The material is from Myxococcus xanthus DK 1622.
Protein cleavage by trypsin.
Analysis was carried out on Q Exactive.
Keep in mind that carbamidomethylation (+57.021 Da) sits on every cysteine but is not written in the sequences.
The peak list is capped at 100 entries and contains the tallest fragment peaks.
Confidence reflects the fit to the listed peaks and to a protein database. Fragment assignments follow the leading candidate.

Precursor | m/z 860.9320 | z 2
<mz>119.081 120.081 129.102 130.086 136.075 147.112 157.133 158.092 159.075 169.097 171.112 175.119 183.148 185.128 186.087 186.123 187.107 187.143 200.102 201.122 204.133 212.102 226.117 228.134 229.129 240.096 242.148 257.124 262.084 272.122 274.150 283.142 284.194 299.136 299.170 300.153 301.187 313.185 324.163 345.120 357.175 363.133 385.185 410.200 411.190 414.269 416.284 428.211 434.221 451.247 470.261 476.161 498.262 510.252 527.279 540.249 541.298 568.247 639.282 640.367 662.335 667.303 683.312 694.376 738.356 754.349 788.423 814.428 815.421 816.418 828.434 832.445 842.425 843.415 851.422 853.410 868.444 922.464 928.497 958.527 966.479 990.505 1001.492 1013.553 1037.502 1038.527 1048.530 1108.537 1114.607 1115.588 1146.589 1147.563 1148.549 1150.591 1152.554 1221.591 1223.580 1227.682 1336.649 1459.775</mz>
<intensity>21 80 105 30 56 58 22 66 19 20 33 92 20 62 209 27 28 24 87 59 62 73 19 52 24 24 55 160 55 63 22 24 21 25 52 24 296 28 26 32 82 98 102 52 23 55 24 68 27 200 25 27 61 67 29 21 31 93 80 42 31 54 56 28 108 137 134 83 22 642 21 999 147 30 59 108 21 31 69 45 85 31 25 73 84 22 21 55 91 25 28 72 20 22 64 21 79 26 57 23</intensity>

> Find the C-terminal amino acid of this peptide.
It is proline (P).

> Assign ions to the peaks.
158.092 a2, 169.097 y2-H2O, 186.087 b2, 187.107 y2, 229.129 a3, 240.096 b3-NH3, 257.124 b3, 324.163 y3, 385.185 b4, 411.190 y4, 498.262 b5, 667.303 b7-NH3, 683.312 y7, 738.356 b8-NH3, 754.349 y8, 851.422 b9-NH3, 853.410 y9, 868.444 b9, 966.479 y10, 1152.554 y12, 1223.580 y13, 1336.649 y14

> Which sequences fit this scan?
NAAQLADALVAGNTSHAP (prob. 0.99)

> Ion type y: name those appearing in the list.
y2, y3, y4, y7, y8, y9, y10, y12, y13 and y14.

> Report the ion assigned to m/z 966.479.
m/z 966.479 is due to y10, that is, the last 10 residues (LVAGNTSHAP), charge 1+.